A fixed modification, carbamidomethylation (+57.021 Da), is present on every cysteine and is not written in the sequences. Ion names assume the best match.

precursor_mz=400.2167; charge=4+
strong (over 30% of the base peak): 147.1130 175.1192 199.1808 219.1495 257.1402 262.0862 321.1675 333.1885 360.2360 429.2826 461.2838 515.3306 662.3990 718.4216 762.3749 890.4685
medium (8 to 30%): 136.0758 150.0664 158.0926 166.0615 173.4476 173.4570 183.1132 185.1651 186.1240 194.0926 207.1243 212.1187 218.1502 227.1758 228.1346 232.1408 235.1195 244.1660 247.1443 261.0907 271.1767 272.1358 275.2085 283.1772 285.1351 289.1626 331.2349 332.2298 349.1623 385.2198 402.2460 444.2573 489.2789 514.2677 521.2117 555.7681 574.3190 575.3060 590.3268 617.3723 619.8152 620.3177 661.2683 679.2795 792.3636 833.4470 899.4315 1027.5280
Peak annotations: 147.1130 = y1 +K; 360.2360 = y3 +GR; 461.2838 = y4 +T; 617.3723 = y6 +GV; 718.4216 = y7 +T; 833.4470 = y8 +D; 890.4685 = y9 +G; 1027.5280 = y10 +H; 514.2677 = y10^2; 247.1443 = b2 +FV; 619.8152 = b13^2; 444.2573 = y4-NH3; 219.1495 = a2; 332.2298 = a3; 228.1346 = IGG internal; 349.1623 = GGPH internal; 620.3177 = b13^2 13C
Peptide: FVIGGPHGDTGVTGRK - 99%
Modified residues: none
Elemental formula: C70H112N22O21
Theoretical neutral mass: 1596.8372 Da
Mass error: +0.3 ppm
Matched intensity: 32%
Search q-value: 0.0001
Taxon: Fusobacterium nucleatum
Measured neutral mass: 1596.838 Da
Order taken from the database: F1-V2, I3-P6, G11-V12, G14-R15

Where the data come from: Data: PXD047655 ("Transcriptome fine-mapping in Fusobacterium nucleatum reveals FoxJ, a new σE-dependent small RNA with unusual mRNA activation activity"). This one is from Fusobacterium nucleatum subsp. nucleatum ATCC 23726. The sample: strain: ATCC 23726; material: cells; genome: NZ_CP028109.1. The protease here was trypsin. Precursors were fragmented using HCD; instrument: Orbitrap Fusion.